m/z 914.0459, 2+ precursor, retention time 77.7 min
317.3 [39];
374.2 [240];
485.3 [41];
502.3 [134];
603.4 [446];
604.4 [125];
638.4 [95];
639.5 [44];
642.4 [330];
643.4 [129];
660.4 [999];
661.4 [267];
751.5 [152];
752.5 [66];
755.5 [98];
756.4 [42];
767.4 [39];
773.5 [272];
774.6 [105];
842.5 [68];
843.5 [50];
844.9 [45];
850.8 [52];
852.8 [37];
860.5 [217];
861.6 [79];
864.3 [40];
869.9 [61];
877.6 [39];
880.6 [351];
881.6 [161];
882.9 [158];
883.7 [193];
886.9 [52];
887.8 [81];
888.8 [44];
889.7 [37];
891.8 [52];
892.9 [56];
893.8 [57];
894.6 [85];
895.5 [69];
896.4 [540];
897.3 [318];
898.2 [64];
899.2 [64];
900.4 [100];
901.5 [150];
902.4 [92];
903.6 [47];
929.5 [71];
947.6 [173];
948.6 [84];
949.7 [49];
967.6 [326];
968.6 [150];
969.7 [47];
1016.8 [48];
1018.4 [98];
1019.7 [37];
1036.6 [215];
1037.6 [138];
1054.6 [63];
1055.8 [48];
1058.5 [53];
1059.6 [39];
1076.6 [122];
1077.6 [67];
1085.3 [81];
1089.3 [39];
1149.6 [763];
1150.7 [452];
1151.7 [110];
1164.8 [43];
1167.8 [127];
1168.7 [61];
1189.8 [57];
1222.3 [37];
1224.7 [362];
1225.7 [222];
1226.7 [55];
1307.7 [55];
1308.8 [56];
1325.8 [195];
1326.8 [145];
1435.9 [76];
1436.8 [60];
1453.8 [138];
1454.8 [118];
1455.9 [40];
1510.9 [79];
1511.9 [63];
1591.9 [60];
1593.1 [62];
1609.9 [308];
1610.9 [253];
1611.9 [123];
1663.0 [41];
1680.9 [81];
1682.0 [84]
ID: AIVAIAVLESSLGTQGVAK, 90%
PTMs: none; Calculated mass: 1826.0513 Da; Explained intensity: 72%; Bond coverage: 12 of 18; Measured neutral mass: 1826.077 Da; Order not fixed by the main ion series: A1-V7
Marked peaks: y3 at 317.3 | y4 at 374.2 | y5 at 502.3 | y6 at 603.4 | y7 at 660.4 | y8 at 773.5 | y9 at 860.5 | y10 at 947.6 | y11 at 1076.6 | y12 at 1189.8 | b7 at 638.4 | b8 at 751.5 | b9 at 880.6 | b10 at 967.6 | b11 at 1054.6 | b12 at 1167.8 | b13 at 1224.7 | b14 at 1325.8 | b15 at 1453.8 | b16 at 1510.9 | b17 at 1609.9 | b18 at 1680.9 | y5-NH3 at 485.3 | y7-H2O at 642.4 | y8-H2O at 755.5 | y9-H2O at 842.5 | y10-H2O at 929.5 | y11-H2O at 1058.5 | b11-H2O at 1036.6 | b12-H2O at 1149.6 | b14-H2O at 1307.7 | b15-H2O at 1435.9 | b17-H2O at 1591.9 | b18-H2O at 1663.0 | y6+i at 604.4 | b7+i at 639.5 | y7+i at 661.4 | b8+i at 752.5 | y8+i at 774.6 | y9+i at 861.6 | b9+i at 881.6 | y10+i at 948.6 | b10+i at 968.6 | b11-H2O+i at 1037.6 | b11+i at 1055.8 | y11+i at 1077.6 | b12-H2O+i at 1150.7 | b12+i at 1168.7 | b13+i at 1225.7 | b14+i at 1326.8 | b15+i at 1454.8 | b16+i at 1511.9 | b17+i at 1610.9 | b18+i at 1682.0

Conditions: Organisms in this study: Streptococcus agalactiae FSL S3-026 and Streptococcus dysgalactiae subsp. equisimilis SK1249. Enzyme: trypsin. Fragment m/z values are accurate only to about 0.5.